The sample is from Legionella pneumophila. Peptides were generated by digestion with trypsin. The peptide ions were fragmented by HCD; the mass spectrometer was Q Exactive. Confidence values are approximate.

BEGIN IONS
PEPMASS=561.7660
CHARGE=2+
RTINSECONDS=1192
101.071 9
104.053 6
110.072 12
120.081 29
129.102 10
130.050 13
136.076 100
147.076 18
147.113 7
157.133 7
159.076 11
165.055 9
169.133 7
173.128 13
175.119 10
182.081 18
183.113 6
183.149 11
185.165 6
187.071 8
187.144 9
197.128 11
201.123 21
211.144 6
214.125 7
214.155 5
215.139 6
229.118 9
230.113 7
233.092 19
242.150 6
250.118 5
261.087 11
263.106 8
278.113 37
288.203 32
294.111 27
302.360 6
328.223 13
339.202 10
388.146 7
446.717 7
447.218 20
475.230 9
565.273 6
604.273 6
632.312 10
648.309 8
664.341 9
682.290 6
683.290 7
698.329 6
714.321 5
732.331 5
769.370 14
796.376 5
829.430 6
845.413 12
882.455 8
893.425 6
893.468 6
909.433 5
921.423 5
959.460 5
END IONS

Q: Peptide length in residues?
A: It contains 9 residues.

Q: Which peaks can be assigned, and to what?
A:
182.081  y1+
475.230  y4+
604.273  y5+
732.331  y6+
845.413  y7+
959.460  y8+
278.113  b2+
714.321  y6-H2O+
261.087  b2-NH3+
250.118  a2+
101.071  Imm-Q
110.072  Imm-H
136.076  Imm-Y

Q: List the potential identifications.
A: YNIQEHGVY
Chance of being right: 99%